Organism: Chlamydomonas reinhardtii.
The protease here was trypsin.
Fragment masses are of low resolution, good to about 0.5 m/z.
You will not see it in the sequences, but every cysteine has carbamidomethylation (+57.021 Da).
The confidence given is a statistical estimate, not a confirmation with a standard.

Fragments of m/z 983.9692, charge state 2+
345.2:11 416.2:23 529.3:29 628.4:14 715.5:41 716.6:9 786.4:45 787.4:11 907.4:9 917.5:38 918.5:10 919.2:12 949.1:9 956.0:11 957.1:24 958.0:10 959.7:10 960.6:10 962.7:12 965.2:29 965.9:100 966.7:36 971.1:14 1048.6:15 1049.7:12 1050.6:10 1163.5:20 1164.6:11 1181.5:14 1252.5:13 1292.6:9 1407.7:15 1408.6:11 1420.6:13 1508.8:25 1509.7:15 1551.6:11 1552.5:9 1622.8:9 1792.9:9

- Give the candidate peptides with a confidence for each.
  1. VMDITDEDMMASVIAGIR: very high, 99%

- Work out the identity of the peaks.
  y3 345.2, y4 416.2, y5 529.3, y6 628.4, y7 715.5, y7+i 716.6, y8 786.4, y8+i 787.4, y9 917.5, y9+i 918.5, b8 919.2, y10 1048.6, y10+i 1049.7, y11 1163.5, y11+i 1164.6, b10 1181.5, b11 1252.5, y12 1292.6, y13 1407.7, y13+i 1408.6, b13-H2O 1420.6, y14 1508.8, y14+i 1509.7, b14 1551.6, b14+i 1552.5, b15 1622.8, b17 1792.9

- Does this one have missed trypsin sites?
  No site was missed.